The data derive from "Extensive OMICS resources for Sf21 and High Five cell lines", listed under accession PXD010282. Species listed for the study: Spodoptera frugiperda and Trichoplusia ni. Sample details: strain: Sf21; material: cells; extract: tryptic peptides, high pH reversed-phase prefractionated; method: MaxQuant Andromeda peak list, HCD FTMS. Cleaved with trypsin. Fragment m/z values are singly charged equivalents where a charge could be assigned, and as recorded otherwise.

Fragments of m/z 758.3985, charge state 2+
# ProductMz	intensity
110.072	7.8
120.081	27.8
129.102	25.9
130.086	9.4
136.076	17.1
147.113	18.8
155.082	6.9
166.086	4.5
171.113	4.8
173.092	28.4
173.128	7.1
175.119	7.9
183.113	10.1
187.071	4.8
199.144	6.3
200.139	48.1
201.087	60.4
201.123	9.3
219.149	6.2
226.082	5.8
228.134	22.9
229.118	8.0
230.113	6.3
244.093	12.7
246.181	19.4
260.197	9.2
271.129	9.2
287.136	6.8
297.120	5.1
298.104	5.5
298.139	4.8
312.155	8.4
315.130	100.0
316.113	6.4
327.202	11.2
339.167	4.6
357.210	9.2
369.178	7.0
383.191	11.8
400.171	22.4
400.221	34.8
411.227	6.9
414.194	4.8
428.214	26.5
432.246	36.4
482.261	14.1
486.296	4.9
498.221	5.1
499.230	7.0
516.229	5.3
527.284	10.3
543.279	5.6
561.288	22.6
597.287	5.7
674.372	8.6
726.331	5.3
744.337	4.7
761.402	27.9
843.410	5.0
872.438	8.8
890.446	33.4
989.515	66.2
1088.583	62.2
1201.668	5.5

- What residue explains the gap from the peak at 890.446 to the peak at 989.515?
  Between the peaks lies a gap of 99.069, matching valine (V), for which the residue mass is 99.068.

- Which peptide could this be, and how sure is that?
  AENIVVESIEGEVK
Estimated probability: 99%

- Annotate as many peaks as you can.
  y1-H2O at 129.102; y1-NH3 at 130.086; y1 at 147.113; a2 at 173.092; internal SI-CO at 173.128; internal SI-H2O at 183.113; internal EG at 187.071; internal VV at 199.144; internal NI-CO at 200.139; b2 at 201.087; internal SI at 201.123; internal EN-H2O at 226.082; internal NI at 228.134; internal VE at 229.118; internal EN at 244.093; y2 at 246.181; a3 at 287.136; b3-H2O at 297.120; b3-NH3 at 298.104; b3 at 315.130; internal EGE at 316.113; internal NIV at 327.202; y3-H2O at 357.210; a4 at 400.221; b4 at 428.214; y4 at 432.246; b5 at 527.284; y5-H2O at 543.279; y5 at 561.288; y6 at 674.372; y7 at 761.402; y8-H2O at 872.438; y8 at 890.446; y9 at 989.515; y10 at 1088.583; y11 at 1201.668

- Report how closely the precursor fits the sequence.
  -0.2 ppm, based on a calculated m/z of 758.3987.

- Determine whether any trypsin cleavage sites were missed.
  There are none.

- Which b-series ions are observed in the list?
  b2, b3, b4 and b5.

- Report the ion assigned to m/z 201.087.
  m/z 201.087: b2, the first 2 residues (AE), charge 1+.